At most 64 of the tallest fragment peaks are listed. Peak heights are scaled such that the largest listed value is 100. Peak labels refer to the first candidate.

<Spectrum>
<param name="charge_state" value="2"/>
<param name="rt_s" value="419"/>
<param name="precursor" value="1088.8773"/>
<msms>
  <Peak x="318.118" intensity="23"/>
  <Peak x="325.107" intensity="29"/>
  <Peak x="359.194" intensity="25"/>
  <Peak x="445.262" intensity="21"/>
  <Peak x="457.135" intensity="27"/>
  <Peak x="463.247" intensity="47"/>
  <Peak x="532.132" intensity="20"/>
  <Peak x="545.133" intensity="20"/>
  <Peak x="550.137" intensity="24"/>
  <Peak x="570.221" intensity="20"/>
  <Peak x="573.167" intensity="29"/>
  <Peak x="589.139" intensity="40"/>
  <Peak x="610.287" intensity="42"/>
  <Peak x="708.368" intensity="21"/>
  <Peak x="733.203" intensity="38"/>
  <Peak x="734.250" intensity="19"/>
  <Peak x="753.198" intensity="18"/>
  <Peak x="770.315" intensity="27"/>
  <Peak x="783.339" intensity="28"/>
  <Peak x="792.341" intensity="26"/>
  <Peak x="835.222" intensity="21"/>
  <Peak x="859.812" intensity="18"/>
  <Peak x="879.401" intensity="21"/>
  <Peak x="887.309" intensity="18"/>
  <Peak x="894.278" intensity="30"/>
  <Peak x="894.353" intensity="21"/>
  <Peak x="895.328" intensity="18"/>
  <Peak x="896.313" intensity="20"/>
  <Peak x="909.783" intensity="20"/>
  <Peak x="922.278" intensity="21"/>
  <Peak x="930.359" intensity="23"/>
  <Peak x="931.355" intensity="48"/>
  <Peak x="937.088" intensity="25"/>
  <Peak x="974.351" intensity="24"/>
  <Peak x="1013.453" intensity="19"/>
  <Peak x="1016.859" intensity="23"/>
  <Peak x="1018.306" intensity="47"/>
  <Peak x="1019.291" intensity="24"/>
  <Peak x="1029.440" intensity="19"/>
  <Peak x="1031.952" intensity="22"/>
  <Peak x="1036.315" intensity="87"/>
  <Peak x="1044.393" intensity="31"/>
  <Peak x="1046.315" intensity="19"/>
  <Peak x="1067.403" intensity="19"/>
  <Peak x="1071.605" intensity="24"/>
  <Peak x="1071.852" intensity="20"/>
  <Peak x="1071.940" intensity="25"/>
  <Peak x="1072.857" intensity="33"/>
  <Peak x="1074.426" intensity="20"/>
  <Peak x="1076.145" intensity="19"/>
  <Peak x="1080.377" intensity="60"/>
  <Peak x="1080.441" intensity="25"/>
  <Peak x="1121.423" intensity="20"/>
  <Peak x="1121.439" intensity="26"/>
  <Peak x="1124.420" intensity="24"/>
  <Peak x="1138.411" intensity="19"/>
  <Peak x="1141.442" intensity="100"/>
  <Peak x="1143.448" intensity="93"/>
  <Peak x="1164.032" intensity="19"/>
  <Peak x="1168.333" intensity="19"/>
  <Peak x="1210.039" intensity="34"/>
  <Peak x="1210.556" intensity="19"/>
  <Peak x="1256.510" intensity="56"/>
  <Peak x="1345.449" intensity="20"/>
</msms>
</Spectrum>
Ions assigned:
463.247	y(4)
610.287	y(5) +M(+15.99)
770.315	y(6) +C(+57.02)
930.359	y(7) +C(+57.02)
1044.393	y(8) +N
1141.442	y(9) +P
974.351	y(17)++
550.137	b(5)
922.278	b(10)
1036.315	b(11) +N
359.194	y(3)-NH3
1124.420	y(9)-NH3
532.132	b(5)-H2O
589.139	b(6)-H2O
733.203	b(8)-H2O
1018.306	b(11)-H2O
1019.291	b(11)-NH3
894.278	a(10)
1080.377	precursor-NH3++
What it could be:
1. DGGC(+57.02)C(+57.02)GGSGNNPNC(+57.02)C(+57.02)M(+15.99)SQTK (probable, 90%)
Elemental formula: C77H125N29O35S5
Monoisotopic mass: 2175.7496 Da
Explained intensity: 39%
Organism: Mus musculus
Order not shown by the fragments: D1-G3, G6-N10, S17-K20

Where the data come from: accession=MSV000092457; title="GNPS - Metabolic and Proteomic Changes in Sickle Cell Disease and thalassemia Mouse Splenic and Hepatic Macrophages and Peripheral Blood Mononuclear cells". Source organism: Mus musculus. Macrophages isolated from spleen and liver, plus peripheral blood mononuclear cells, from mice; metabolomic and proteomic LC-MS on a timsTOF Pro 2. Conditions of this sample: material: spleen macrophages; health: beta-thalassemia; genotype: Hbbth3/+ (heterozygous beta1/beta2 globin deletion). The proteins had been digested by trypsin. Instrument = timsTOF Pro 2.